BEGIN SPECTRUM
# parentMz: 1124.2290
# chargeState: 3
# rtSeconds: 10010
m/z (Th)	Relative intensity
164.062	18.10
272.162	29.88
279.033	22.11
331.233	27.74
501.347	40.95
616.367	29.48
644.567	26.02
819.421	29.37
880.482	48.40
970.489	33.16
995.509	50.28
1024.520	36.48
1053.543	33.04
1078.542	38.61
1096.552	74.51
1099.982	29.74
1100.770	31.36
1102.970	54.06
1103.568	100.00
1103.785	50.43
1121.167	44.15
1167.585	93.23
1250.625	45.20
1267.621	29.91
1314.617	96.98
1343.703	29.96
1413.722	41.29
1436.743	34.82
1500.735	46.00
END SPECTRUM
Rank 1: GLTSASGVDVLVHSLEAYASVM[+15.9949]ATDYTDGLALK (fairly high, 90%)
Molecular formula: C147H236N36O52S
Intensity explained: 52%
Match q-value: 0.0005
Protein match: Aldehyde-alcohol dehydrogenase (adhE, A0A3E2V859)
Location: 653-685
Protein's organism: Enterocloster citroniae
Stretches of unproven order: G1-T3, S4-A19, S20-V21, Y26-T27, G29-L30, A31-K33
Explained peaks: 1314.617 = y12 | 1167.585 = y11 | 1096.552 = y10 | 995.509 = y9 | 880.482 = y8 | 1500.735 = y14 | 1250.625 = y12-CH4SO | 501.347 = y5 | 1078.542 = y10-H2O | 970.489 = b20-H2O(2+) | 272.162 = b3 | 616.367 = y6 | 331.233 = y3

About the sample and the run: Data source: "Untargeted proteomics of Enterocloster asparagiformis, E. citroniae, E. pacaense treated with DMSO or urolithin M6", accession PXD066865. The sample: material: cell lysate; treatment: vehicle (DMSO); time: 4 h. Proteins were cut into peptides with trypsin. Note that the instrument was Orbitrap Fusion.